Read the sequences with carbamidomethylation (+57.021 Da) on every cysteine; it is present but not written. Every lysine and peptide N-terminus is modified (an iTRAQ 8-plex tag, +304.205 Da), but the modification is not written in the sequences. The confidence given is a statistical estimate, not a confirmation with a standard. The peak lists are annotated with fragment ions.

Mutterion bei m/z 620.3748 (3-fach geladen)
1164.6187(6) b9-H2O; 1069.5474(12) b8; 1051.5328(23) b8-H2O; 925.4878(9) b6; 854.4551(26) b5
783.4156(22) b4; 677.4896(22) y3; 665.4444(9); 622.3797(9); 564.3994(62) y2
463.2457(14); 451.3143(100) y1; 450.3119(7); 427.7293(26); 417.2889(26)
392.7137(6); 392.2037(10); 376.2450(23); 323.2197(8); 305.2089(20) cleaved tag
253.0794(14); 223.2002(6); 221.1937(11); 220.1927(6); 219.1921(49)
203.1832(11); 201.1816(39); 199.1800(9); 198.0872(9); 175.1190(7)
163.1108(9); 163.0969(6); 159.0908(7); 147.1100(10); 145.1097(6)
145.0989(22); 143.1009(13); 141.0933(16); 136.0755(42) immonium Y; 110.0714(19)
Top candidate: SVEYAAGSLIIK
Estimated confidence: 99%
Modifications: only the fixed ones | Calculated monoisotopic mass: 1858.1025 Da | Matched intensity: 46% | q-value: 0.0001 | From protein: cAMP-dependent protein kinase type II-alpha regulatory subunit (C7M84_004347, A0A423TKM0) | Protein positions: 161-172 | Observed mass: 1858.103 Da | Specificity: one end was not made by the enzyme | Residues whose order the peaks leave open: S1-Y4, G7-S8

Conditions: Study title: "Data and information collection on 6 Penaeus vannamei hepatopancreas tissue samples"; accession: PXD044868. Taxonomy: Penaeus vannamei. Recorded for this sample: material: hepatopancreas; treatment: white spot syndrome virus infection; time: 12 h post infection. The digestion used trypsin. Spectrometer: Q Exactive HF.